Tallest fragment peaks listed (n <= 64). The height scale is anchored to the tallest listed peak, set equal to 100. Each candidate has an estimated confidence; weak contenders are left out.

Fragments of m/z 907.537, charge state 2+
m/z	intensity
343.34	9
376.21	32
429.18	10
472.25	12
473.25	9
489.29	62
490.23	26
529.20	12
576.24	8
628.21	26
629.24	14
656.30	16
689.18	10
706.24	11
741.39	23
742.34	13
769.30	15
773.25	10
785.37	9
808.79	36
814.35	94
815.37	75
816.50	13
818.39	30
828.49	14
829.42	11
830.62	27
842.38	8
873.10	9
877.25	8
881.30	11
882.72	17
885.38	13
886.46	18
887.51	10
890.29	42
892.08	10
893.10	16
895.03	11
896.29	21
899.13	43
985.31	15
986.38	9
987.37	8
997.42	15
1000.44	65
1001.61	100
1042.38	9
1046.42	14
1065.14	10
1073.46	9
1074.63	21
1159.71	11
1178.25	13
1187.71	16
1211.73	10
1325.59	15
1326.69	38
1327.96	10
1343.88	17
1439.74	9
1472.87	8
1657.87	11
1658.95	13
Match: [TMT6plex]-IEGVLSGDPLDLK[TMT6plex], probability 0.99
Modifications: a TMT 6/10/11-plex tag on the N-terminus and a TMT 6/10/11-plex tag on K13
Elemental formula: C76[13C]8H142N16[15N]2O25
Calculated monoisotopic mass: 1813.0603 Da
Bonds covered: 9 of 12
Peak assignments: {"y1": 376.21, "y2": 489.29, "y5": 814.35, "y8": 1073.46, "b2": 472.25, "b3": 529.20, "b4": 628.21, "b5": 741.39, "b6": 828.49, "b7": 885.38, "b8": 1000.44, "b11": 1325.59, "y2 isotope": 490.23, "b4 isotope": 629.24, "b5 isotope": 742.34}

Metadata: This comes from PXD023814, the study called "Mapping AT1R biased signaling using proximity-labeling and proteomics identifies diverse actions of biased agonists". Sampled organism(s): Homo sapiens. Conditions of this sample: material: cells (streptavidin-enriched proximity-labeled proteins); genotype: doxycycline-inducible AT1R-APEX overexpression; extract: biotin-streptavidin enrichment; method: TMT multiplexed labeling, Orbitrap. Proteins were cut into peptides with trypsin. Peptides were fragmented with CID. The fragment scans are low resolution (about ±0.5 m/z).